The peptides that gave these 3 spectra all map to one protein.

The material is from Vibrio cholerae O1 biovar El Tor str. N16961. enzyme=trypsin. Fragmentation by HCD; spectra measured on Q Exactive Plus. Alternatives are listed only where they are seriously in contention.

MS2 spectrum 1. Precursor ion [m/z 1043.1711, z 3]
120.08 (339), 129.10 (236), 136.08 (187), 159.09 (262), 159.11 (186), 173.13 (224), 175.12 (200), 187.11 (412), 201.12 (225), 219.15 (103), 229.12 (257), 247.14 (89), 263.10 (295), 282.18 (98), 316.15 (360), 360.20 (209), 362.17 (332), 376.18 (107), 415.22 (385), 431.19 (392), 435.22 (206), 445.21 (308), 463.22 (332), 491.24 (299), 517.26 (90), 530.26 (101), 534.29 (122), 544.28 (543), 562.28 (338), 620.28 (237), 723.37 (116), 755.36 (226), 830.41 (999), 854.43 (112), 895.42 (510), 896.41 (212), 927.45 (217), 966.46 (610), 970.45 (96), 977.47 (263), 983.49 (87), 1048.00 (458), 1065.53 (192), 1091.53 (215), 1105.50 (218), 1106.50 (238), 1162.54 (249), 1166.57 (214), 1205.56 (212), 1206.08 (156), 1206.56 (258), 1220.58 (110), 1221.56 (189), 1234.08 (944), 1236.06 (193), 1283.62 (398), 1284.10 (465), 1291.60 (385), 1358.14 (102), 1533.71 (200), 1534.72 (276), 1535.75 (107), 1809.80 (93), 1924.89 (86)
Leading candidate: VSIDFVGSIDGVEFEGGKAENFPLEMGAGR, 99%
Labelled peaks:
175.12,y1
360.20,y4
491.24,y5
620.28,y6
830.41,y8
1091.53,y10
1220.58,y11
1291.60,y12
1048.00,y20++
1105.50,y21++
1205.56,y23++
1234.08,y24++
1283.62,y25++
187.11,b2
415.22,b4
562.28,b5
896.41,y17-H2O++
282.18,b3-H2O
544.28,b5-H2O
159.11,a2
534.29,a5
173.13,internal-SI-CO
201.12,internal-SI
219.15,internal-FV-CO
229.12,internal-ID
247.14,internal-FV
263.10,internal-DF
316.15,internal-SID
362.17,internal-DFV
376.18,internal-IDF
463.22,internal-SIDF
120.08,immonium F

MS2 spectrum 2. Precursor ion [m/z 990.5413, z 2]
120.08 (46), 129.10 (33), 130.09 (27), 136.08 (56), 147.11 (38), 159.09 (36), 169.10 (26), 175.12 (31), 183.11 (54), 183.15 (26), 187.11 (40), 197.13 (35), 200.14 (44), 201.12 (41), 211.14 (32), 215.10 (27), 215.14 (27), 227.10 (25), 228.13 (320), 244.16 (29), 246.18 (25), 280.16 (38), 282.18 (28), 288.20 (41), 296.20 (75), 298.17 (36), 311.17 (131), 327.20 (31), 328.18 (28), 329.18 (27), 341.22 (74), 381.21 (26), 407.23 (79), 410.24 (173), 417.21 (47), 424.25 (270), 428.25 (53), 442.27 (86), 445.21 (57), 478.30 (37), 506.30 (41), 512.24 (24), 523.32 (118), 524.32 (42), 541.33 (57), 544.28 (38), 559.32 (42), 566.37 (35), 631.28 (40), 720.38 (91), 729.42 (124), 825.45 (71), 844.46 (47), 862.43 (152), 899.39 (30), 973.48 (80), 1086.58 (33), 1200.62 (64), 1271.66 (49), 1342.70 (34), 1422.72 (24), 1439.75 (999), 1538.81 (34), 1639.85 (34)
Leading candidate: LNITVPAANIEDAVAAELR, 99%
Labelled peaks:
175.12,y1
288.20,y2
559.32,y5
729.42,y7
844.46,y8
973.48,y9
1086.58,y10
1200.62,y11
1271.66,y12
1342.70,y13
1439.75,y14
720.38,y14++
1538.81,y15
1639.85,y16
228.13,b2
341.22,b3
442.27,b4
541.33,b5
1422.72,y14-NH3
424.25,b4-H2O
523.32,b5-H2O
200.14,a2
169.10,internal-PA
183.11,internal-TV-H2O
197.13,internal-VP
201.12,internal-TV
215.14,internal-IT
280.16,internal-TVP-H2O
298.17,internal-TVP
311.17,internal-NIT-H2O
329.18,internal-NIT
428.25,internal-NITV

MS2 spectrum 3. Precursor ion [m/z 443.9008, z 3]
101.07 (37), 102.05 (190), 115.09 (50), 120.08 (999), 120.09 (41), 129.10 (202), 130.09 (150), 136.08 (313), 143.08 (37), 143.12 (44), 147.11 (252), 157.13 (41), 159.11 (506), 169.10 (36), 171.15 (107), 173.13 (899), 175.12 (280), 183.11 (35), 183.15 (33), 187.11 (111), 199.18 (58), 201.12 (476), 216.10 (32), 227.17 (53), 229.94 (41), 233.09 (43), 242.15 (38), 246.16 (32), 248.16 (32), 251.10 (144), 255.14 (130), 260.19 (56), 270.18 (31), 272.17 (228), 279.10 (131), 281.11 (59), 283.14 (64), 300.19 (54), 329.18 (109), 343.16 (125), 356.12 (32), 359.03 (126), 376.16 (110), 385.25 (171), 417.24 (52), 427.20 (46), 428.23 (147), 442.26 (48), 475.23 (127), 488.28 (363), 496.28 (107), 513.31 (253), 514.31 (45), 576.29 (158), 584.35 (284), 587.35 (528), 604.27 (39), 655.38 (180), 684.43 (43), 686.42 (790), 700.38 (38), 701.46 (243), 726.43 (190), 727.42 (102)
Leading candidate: FGGNVEAAAQLPR, 99%
Labelled peaks:
175.12,y1
272.17,y2
385.25,y3
513.31,y4
584.35,y5
655.38,y6
726.43,y7
376.16,b4
475.23,b5
604.27,b6
255.14,y2-NH3
496.28,y4-NH3
343.16,internal-NVE
101.07,immonium Q
102.05,immonium E
120.08,immonium F

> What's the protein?
Trigger factor (tig, Q9KQS5).

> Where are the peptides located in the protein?
LNITVPAANIEDAVAAELR (15-33), VSIDFVGSIDGVEFEGGKAENFPLEMGAGR (164-193), FGGNVEAAAQLPR (322-334).

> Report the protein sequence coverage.
Residues covered: 62; residues in the protein: 433; coverage: 14%.